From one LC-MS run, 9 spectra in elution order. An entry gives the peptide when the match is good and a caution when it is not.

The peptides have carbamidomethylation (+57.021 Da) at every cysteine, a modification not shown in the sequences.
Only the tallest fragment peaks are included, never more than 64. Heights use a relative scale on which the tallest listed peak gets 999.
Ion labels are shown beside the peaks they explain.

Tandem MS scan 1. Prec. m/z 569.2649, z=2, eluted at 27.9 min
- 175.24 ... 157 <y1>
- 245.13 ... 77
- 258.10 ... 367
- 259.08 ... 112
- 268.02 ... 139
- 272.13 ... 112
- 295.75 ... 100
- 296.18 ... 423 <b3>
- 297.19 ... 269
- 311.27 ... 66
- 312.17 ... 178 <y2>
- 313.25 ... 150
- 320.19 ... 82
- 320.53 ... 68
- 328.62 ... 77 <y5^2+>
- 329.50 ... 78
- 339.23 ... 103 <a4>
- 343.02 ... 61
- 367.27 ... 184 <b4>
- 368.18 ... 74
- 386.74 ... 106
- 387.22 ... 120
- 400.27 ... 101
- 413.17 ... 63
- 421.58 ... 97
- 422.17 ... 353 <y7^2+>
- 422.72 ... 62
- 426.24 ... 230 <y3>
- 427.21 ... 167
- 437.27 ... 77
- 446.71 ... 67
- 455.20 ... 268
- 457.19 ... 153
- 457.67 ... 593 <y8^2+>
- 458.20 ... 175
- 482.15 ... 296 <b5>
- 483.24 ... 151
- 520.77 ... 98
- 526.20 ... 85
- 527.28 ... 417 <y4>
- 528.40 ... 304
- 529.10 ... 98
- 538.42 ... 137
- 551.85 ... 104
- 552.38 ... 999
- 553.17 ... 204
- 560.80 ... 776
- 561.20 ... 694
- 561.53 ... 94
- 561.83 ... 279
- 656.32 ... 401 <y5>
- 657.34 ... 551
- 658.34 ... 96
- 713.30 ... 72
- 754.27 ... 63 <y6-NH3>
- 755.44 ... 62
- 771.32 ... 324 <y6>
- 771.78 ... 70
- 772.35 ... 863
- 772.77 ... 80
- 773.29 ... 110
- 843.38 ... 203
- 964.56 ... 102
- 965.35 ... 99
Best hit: (-17.03)-QIAADETNHR
Reliability: very high
Formula: C46H72N16O18
Calculated monoisotopic mass: 1136.5210 Da
Organism: Prymnesium parvum
Order not fixed by the main ion series: Q1-I2

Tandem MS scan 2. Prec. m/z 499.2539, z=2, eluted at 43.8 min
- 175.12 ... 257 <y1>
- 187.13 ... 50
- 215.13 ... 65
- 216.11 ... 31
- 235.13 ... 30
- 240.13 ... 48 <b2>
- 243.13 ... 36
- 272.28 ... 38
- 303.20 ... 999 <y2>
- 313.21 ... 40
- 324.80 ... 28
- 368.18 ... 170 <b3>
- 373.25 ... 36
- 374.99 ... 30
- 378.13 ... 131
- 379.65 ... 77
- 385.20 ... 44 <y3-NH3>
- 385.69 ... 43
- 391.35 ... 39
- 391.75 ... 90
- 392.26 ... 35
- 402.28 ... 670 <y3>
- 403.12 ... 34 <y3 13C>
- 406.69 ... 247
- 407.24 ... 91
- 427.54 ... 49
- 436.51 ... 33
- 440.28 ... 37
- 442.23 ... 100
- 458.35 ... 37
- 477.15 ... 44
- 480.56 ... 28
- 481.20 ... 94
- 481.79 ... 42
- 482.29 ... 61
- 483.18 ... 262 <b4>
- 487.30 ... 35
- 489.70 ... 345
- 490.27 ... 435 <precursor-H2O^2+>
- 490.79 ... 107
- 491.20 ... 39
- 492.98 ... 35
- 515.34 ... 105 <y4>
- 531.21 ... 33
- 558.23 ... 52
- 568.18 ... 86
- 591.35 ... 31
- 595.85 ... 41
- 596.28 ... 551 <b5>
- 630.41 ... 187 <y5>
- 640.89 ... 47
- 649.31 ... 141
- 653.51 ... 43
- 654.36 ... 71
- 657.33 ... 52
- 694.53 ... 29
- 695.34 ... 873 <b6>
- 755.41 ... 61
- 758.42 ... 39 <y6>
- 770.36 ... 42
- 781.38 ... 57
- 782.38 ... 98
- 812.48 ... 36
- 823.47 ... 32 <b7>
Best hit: (-17.03)-QQQDLVQR
Reliability: very high
Formula: C41H68N14O15
Calculated monoisotopic mass: 996.4989 Da
Organism: Prymnesium parvum
Order not fixed by the main ion series: Q1-Q2

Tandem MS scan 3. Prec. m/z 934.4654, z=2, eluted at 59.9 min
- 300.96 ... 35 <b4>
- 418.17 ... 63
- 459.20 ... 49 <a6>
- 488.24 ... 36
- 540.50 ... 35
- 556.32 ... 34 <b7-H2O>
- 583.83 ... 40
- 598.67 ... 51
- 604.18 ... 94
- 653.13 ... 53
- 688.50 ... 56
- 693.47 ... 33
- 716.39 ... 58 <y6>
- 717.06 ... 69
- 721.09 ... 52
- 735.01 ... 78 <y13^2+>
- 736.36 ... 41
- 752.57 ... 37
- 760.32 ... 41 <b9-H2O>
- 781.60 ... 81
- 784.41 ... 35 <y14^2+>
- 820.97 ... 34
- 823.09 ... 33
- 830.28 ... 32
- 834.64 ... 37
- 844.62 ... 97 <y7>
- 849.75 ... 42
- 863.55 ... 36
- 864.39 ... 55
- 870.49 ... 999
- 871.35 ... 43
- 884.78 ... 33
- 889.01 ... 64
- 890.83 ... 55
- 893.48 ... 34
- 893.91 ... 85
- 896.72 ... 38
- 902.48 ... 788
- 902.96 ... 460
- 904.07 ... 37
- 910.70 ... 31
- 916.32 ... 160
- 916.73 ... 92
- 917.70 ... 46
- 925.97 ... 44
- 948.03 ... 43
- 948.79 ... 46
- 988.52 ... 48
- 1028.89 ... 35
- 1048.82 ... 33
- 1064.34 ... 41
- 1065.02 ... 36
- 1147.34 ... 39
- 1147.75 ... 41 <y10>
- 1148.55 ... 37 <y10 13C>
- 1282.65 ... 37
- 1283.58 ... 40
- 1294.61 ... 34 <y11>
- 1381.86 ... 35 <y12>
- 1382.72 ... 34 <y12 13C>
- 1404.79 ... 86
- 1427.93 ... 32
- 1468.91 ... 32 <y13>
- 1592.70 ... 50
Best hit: SGVGVSSM(+15.99)GVM(+15.99)KPELVMK
Reliability: high
Formula: C78H138N20O26S3
Calculated monoisotopic mass: 1866.9253 Da
Organism: Prymnesium parvum
Order not fixed by the main ion series: S1-G4, G9-M11, P13-K18

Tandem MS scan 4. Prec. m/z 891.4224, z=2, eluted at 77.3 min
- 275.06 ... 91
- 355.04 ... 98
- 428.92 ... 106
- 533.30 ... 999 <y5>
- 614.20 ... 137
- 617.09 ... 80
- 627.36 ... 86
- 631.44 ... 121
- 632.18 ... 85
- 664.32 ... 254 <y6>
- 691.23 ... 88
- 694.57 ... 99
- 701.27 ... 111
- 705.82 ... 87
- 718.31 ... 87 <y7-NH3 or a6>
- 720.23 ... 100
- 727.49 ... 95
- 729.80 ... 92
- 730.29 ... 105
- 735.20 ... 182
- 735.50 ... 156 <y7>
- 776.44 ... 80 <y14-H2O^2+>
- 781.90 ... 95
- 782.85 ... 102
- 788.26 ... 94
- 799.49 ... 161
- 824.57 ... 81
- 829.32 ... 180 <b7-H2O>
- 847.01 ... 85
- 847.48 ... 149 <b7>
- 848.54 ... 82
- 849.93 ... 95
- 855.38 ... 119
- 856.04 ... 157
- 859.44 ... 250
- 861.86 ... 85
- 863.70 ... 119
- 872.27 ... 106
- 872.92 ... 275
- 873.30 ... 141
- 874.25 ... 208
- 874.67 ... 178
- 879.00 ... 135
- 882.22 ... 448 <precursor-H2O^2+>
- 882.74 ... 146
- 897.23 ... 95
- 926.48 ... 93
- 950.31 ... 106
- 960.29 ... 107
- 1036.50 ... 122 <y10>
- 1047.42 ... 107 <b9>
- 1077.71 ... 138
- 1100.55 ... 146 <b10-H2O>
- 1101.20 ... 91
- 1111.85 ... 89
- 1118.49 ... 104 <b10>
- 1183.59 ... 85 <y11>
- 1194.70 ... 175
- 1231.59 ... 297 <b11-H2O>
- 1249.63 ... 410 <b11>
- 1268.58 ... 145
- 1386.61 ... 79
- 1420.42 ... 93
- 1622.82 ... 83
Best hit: LVEQEM(+15.99)TSLAMPTMGK
Reliability: high
Formula: C74H128N18O26S3
Calculated monoisotopic mass: 1780.8409 Da
Organism: Prymnesium parvum
Order not fixed by the main ion series: L1-E5, S8-L9, P12-K16

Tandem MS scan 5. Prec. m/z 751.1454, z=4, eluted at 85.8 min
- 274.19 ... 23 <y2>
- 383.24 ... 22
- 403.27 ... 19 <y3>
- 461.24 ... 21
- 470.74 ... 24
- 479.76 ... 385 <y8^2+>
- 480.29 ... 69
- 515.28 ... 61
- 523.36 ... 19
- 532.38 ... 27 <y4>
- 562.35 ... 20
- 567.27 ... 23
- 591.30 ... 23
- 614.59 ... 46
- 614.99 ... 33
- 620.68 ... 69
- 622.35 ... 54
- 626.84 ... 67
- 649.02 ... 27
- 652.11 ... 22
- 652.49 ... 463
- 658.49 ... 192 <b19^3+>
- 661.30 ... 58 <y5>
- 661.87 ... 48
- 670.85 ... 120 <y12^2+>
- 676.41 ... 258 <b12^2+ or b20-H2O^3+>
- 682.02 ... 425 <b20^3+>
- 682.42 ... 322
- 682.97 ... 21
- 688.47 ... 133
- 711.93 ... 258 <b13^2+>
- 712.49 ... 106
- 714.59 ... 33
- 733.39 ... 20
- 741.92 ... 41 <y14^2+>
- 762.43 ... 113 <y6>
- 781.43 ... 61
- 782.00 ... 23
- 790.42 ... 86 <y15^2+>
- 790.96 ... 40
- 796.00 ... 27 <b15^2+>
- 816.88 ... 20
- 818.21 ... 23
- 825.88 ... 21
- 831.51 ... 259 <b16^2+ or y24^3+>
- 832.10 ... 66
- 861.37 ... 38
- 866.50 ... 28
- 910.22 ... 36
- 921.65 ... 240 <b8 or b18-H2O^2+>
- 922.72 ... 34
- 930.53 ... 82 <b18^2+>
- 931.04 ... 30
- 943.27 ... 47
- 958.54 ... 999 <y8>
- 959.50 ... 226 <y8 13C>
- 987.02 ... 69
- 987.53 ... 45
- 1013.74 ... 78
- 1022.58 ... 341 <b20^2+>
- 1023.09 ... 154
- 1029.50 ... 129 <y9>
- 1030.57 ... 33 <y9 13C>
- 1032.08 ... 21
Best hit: IFLHHSSVPYAVAPAAPTLAPVTEEEVR
Reliability: very high
Formula: C138H213N35O40
Calculated monoisotopic mass: 3000.5709 Da
Organism: Prymnesium parvum
Order not fixed by the main ion series: I1-A13, P17-T18, P21-V22, V27-R28

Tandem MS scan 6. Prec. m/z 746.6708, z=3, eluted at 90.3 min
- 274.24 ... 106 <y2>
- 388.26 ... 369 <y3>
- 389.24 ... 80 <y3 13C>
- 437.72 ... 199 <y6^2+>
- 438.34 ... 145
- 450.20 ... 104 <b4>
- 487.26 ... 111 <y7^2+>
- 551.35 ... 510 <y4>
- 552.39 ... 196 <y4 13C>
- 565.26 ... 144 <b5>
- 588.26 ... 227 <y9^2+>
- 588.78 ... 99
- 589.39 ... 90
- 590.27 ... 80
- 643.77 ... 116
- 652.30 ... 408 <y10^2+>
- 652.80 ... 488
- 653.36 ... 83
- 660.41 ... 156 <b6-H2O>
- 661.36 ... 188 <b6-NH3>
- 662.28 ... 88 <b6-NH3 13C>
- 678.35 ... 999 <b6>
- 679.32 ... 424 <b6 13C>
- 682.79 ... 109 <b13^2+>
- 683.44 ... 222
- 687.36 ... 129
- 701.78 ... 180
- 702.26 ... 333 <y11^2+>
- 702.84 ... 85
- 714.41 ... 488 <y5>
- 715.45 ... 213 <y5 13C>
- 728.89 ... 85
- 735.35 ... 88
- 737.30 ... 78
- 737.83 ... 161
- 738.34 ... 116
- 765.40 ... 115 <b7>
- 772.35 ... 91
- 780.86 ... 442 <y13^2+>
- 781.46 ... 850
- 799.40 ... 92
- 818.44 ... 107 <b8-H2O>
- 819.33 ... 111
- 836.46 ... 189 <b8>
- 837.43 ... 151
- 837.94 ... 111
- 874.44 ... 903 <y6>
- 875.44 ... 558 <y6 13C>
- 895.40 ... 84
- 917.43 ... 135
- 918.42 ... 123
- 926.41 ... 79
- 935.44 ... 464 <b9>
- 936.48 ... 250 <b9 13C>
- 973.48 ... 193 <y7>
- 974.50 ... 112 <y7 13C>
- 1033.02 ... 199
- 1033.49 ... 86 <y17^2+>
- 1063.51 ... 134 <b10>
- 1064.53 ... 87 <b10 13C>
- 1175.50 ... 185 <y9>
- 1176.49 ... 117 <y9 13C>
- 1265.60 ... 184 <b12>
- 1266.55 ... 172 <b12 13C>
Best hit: ATNYDISAVQSDVCYYNVR
Reliability: very high
Formula: C96H144N26O34S
Calculated monoisotopic mass: 2237.0059 Da
Organism: Prymnesium parvum
Order not fixed by the main ion series: A1-T2, N3-Y4, S11-D12, V18-R19

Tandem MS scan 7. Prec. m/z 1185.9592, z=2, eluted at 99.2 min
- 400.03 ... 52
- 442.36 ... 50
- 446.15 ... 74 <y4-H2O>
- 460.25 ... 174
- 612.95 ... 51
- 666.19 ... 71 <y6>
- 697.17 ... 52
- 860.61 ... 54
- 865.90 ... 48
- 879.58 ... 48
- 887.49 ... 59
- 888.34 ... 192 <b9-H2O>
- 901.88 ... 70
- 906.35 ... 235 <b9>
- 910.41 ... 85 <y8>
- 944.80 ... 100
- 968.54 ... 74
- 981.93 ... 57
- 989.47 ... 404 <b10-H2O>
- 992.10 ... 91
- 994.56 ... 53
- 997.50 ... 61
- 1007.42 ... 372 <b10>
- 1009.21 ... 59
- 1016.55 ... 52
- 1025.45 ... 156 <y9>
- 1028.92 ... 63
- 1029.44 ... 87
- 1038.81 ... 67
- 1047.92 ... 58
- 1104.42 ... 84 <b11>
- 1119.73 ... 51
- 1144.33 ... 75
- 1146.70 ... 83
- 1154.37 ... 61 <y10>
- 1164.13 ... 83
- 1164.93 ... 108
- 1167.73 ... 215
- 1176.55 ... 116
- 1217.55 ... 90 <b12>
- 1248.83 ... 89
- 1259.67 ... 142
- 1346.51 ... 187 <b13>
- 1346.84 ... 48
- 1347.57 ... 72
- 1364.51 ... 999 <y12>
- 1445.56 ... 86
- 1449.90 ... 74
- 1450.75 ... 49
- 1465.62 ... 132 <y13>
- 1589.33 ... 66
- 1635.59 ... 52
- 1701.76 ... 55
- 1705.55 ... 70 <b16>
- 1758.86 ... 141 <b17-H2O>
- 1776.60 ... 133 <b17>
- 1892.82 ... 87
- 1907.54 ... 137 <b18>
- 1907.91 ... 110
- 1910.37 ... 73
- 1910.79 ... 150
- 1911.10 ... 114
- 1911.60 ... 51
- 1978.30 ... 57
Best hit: MFGTGPEDATPLEDDEAMQDDS
Reliability: high
Formula: C96H143N23O43S2
Calculated monoisotopic mass: 2369.9152 Da
Organism: Prymnesium parvum
Order not fixed by the main ion series: M1-A9, D15-E16, Q19-S22

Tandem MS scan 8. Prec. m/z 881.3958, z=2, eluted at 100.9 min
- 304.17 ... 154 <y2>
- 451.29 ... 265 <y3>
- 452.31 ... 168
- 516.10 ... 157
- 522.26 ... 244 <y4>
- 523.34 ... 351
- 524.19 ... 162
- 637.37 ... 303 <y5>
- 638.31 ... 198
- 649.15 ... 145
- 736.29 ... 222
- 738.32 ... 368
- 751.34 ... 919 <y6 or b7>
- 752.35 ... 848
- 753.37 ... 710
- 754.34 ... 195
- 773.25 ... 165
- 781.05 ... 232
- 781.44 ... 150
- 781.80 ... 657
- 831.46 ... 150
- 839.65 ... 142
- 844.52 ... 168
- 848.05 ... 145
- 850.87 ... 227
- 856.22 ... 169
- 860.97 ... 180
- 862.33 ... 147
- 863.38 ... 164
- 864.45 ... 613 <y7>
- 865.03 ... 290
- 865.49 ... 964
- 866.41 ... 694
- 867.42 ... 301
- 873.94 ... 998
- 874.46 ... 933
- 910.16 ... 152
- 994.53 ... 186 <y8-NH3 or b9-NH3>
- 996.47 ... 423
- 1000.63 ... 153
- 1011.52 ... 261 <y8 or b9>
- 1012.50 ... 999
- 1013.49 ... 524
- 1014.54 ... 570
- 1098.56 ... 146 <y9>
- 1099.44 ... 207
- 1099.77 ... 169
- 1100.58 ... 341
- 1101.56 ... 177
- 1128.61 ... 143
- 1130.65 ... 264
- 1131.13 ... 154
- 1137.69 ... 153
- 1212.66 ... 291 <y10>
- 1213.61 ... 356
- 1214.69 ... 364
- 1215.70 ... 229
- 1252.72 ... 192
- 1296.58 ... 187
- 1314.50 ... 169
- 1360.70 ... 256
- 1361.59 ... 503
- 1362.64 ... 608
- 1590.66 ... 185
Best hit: AMSIM(+15.99)NSFINDAFER
Reliability: low
Could also be: AM(+15.99)SIMNSFINDAFER (very low)

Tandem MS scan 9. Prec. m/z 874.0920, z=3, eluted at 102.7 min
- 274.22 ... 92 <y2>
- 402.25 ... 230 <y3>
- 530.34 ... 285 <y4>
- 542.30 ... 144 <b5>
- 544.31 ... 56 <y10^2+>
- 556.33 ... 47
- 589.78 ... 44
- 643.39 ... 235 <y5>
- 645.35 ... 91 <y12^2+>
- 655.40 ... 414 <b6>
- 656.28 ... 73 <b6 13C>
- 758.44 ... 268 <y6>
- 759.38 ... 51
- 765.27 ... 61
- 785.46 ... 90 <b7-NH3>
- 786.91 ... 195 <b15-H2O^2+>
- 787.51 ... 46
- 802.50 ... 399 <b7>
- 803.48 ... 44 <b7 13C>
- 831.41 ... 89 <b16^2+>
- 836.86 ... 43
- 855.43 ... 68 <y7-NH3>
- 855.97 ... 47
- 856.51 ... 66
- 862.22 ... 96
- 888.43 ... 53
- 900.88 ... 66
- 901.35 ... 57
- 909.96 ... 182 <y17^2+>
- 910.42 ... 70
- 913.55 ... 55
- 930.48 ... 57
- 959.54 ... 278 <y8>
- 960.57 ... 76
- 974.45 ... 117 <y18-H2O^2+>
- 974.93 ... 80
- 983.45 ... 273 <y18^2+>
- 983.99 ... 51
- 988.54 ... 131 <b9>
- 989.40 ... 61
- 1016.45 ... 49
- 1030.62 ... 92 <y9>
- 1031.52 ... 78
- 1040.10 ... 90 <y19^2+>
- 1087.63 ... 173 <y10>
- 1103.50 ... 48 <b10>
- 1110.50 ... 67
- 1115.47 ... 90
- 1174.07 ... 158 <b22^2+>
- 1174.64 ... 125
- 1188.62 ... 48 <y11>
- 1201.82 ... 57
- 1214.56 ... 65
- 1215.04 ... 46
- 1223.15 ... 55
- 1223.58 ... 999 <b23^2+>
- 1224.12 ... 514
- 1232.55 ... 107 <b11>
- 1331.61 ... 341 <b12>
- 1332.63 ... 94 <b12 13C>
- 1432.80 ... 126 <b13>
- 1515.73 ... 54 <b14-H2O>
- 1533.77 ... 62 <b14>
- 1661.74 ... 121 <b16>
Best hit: VAEELIFGEDEVTTGASNDLQQVR
Reliability: very high
Formula: C111H178N30O43
Calculated monoisotopic mass: 2619.2664 Da
Organism: Prymnesium parvum
Order not fixed by the main ion series: V1-L5, G8-E9, S17-N18

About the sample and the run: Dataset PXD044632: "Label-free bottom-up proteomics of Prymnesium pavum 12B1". Sample origin: Prymnesium parvum. Recorded for this sample: strain: 12B1; material: lyophilized cell pellet; extract: tryptic peptides (urea/SDS lysate). The enzyme used for digestion was trypsin. Precursors were fragmented using CID; instrument: Orbitrap Fusion. The fragment scans are low resolution (about ±0.5 m/z).